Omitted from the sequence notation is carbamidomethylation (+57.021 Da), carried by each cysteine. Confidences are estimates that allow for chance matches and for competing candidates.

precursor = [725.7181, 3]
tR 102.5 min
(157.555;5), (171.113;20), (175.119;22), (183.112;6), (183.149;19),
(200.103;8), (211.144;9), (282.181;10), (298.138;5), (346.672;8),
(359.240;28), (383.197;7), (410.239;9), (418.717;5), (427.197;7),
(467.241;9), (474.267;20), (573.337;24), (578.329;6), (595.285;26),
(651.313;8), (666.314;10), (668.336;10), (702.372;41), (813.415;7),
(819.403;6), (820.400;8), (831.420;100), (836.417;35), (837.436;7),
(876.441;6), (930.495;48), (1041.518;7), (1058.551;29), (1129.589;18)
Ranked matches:
#1 AVAPSNGAPAPLAQVEEVDIAR (confidence 99%)
Elemental formula: C94H155N27O32
Matched intensity: 83%
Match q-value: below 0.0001
From protein: Low-CO2 inducible protein LCIC (LciC, Q75NZ1)
Protein positions: 51-72
Species: Chlamydomonas reinhardtii
Precursor neutral mass: 2174.132 Da
Residues the ladder does not order: A1-V2, A3-A8, P9-A10, P11-L12, I20-A21
Assignments:
| m/z | ion |
|---|---|
| 175.119 | y1 |
| 359.240 | y3 |
| 474.267 | y4 |
| 573.337 | y5 |
| 702.372 | y6 |
| 831.420 | y7 |
| 930.495 | y8 |
| 1058.551 | y9 |
| 1129.589 | y10 |
| 171.113 | b2 |
| 668.336 | b8 |
| 836.417 | b10 |
| 813.415 | y7-H2O |
| 1041.518 | y9-NH3 |
| 651.313 | b8-NH3 |
| 819.403 | b10-NH3 |
| 183.149 | int PL-CO |
| 200.103 | int AQ |
| 211.144 | int PL |
| 282.181 | int APL |
| 410.239 | int PLAQ |
| 427.197 | int PSNGA |
| 578.329 | int PAPLAQ |

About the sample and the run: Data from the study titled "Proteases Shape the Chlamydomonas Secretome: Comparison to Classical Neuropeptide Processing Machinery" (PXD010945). This one is from Chlamydomonas reinhardtii. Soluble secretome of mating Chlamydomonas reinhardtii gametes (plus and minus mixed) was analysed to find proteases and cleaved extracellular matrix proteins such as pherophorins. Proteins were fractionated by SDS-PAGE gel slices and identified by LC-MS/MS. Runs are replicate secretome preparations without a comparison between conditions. Protein cleavage by trypsin. Analysis was carried out on Orbitrap Fusion.